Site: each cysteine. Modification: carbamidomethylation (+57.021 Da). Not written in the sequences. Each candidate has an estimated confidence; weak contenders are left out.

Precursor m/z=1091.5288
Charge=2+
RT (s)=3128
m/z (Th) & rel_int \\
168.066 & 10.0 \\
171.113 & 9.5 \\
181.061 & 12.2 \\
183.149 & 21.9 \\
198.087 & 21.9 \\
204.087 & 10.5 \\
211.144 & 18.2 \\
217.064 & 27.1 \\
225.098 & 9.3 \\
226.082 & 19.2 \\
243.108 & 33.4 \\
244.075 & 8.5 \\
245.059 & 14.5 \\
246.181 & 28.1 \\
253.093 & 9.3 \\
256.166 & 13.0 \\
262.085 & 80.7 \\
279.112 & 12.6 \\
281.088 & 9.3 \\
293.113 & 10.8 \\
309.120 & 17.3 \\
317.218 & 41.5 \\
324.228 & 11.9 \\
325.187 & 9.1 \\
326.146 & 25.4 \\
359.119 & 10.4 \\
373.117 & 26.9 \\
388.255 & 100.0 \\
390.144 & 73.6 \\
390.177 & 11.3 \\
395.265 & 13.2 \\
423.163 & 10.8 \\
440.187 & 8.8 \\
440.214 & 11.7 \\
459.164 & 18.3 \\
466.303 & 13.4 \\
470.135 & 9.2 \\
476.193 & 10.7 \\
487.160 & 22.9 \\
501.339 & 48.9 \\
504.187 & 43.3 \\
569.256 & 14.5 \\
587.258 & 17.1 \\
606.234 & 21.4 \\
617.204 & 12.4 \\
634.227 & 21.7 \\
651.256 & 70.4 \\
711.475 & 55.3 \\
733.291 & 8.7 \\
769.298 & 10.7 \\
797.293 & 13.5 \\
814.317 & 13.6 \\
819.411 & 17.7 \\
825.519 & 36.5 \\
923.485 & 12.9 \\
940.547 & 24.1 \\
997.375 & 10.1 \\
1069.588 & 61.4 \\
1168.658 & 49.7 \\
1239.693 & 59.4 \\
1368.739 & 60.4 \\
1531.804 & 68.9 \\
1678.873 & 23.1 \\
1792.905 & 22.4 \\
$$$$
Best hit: M[Oxidation]NQNFYEAVEDNPIIAAVK [99%]
Elemental formula: C96H148N24O32S
Intensity explained: 83%
From protein: Glycerol uptake operon antiterminator regulatory protein (glpP, C7GAT0)
Residues: 1-19
Protein's organism: Roseburia intestinalis
Neutral mass: 2181.043 Da
Order taken from the database: M1-N2, P13-I14, V18-K19
Ions assigned: y4 388.255, b2 262.085, b3 390.144, b5 651.256, y14 1531.804, y10 1069.588, y13 1368.739, y12 1239.693, y7 711.475, y11 1168.658, y5 501.339, b4 504.187, y3 317.218, y8 825.519, NQ internal 243.108, y2 246.181, b3-NH3 373.117, b3-CH4SO 326.146, y9 940.547, y15 1678.873, b4-NH3 487.160, y16 1792.905, PI-CO internal 183.149, b2-CH4SO 198.087, b5-NH3 634.227, PI internal 211.144, b5-CH4SO 587.258, b2-NH3 245.059, b6 814.317, b6-NH3 797.293, PIIAA internal 466.303, PIIA internal 395.265, IAA internal 256.166, PII internal 324.228, DNPI internal 440.214, QNF internal 390.177, YE internal 293.113, a4 476.193, EDN internal 359.119, b8-NH3 997.375, AV internal 171.113, NPI internal 325.187, b4-CH4SO 440.187, b2-H2O 244.075

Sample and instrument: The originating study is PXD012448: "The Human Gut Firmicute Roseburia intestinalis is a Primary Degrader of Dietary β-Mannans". Sample source (organism): Roseburia intestinalis L1-82. Sample conditions: strain: L1-82; genome: PRJNA30005; medium: YCFA with 0.5% acetylated galactoglucomannan; time: mid-exponential phase. enzyme=trypsin. Note that the data were acquired on Q Exactive with HCD fragmentation.